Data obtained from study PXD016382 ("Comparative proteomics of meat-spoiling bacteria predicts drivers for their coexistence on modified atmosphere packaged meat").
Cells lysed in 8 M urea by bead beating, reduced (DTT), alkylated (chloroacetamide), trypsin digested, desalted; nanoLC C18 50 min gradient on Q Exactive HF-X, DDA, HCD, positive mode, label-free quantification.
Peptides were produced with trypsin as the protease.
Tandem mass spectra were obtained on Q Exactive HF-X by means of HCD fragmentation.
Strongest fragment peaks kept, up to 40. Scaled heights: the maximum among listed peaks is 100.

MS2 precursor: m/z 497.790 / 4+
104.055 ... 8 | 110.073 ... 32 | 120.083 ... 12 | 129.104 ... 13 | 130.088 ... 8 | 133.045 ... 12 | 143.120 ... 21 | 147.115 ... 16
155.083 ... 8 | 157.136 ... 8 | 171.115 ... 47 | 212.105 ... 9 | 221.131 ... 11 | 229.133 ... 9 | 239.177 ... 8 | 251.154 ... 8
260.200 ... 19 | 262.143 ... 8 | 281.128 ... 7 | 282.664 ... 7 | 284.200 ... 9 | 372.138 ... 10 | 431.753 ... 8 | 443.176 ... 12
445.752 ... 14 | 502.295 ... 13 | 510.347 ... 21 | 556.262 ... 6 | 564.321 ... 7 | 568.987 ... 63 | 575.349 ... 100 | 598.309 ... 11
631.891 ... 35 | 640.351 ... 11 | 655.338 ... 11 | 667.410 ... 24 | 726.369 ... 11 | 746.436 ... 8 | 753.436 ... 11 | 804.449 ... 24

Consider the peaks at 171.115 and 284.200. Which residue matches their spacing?
A difference of 113.085 is observed; it matches leucine or isoleucine (L/I), residue mass 113.084.

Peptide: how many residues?
19 residues long.

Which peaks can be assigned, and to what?
imm. H 110.073; y1-H2O 129.104; y1-NH3 130.088; imm. C(cam) 133.045; a2 143.120; y1 147.115; int(PG) 155.083; b2 171.115; int(PGG) 212.105; int(LH) 251.154; y2 260.200; b3 284.200; int(PGGC(cam)) 372.138; int(PGGC(cam)A) 443.176; y4 510.347; int(PGGC(cam)AI) 556.262; y16+++ 568.987; y10++ 575.349; y11++ 631.891; b7 655.338; y12++ 667.410; b8 726.369; y15++ 804.449

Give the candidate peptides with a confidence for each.
VALPGGC(cam)AIGTRPIDLHLK, 0.99

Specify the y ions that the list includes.
y1, y2, y4, y10, y11, y12, y15 and y16.

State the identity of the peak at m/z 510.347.
Ion: y4. m/z: 510.347. Corresponds to the last 4 residues (LHLK), charge 1+.

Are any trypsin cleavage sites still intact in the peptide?
No missed cleavages.